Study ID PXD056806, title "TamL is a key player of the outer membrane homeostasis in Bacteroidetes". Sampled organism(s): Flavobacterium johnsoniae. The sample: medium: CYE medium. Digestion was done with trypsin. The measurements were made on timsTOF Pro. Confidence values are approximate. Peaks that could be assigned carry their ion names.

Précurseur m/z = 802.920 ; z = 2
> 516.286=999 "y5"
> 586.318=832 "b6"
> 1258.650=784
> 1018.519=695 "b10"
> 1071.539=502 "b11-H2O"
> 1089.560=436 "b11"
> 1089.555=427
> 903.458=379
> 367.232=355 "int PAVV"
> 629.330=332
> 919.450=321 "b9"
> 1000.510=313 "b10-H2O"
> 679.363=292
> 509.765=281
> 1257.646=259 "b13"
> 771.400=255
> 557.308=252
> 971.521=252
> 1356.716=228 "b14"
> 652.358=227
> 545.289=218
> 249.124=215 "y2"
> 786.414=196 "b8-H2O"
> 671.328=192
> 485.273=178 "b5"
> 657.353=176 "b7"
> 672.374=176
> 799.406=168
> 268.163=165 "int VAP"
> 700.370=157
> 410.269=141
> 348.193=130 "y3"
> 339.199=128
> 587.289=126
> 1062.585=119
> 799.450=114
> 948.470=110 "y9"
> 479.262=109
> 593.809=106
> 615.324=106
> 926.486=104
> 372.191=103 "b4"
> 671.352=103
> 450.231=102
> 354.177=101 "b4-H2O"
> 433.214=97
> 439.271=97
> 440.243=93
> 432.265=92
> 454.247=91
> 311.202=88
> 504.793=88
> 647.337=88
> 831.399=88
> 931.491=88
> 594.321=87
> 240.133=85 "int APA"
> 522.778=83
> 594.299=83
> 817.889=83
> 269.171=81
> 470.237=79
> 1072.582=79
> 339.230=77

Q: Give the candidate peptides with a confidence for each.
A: SVGQITAFDVAPAVVM 99%

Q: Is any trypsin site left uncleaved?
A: No missed cleavages.

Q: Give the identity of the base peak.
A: That's y5 at m/z 516.286, in other words the last 5 residues (PAVVM), charge 1+.

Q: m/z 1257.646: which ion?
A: The annotation at m/z 1257.646 is b13, which stands for the first 13 residues (SVGQITAFDVAPA), charge 1+.

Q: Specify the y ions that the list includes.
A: y2, y3, y5 and y9.